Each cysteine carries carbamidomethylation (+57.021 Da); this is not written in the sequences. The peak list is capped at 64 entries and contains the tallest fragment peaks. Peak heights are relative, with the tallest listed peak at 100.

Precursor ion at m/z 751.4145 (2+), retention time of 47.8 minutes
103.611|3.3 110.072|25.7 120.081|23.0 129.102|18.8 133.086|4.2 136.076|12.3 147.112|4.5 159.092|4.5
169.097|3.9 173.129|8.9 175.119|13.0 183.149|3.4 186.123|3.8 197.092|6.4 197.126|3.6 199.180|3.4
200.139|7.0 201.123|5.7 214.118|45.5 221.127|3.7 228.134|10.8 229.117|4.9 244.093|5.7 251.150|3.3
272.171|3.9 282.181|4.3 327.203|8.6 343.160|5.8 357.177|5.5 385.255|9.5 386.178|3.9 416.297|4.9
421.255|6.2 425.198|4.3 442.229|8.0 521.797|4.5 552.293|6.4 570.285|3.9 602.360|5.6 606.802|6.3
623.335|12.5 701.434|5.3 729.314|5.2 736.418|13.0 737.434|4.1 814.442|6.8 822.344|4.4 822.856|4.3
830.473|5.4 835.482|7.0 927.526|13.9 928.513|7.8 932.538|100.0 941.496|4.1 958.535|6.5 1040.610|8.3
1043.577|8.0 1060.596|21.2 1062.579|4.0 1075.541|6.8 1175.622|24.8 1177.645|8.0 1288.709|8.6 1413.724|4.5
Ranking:
  VNLDQPVLAMFVR	very strong, 99%
Formula: C68H112N18O18S | Monoisotopic mass: 1500.8123 Da | Cleavages seen: 10 of 12 | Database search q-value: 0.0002 | From protein: F5/8 type C domain-containing protein (pdam_00001591, A0A3M6U591) | Precursor neutral mass: 1500.814 Da
Marked peaks:
120.081 → immonium F
175.119 → y1
186.123 → a2
197.092 → b2-17
197.126 → int PV
200.139 → int NL-28
201.123 → int LD-28
214.118 → b2
228.134 → int NL
229.117 → int LD
244.093 → int DQ
327.203 → b3
343.160 → int NLD
357.177 → int LDQ
421.255 → y3
425.198 → b4-17
442.229 → b4
552.293 → y4
570.285 → b5
623.335 → y5
736.418 → y6
835.482 → y7
932.538 → y8
1043.577 → y9-17
1060.596 → y9
1175.622 → y10
1288.709 → y11
Probable second peptide in the scan: KSDEAVNLAFHILNTVDIPR/3 at m/z 751.41, with y2 272.171, y3 385.255, y7 814.442, y8 927.526, y9 1040.610, b10 1075.541

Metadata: This one is from Pocillopora acuta. Digestion: trypsin. Data were collected with HCD fragmentation on Q Exactive HF.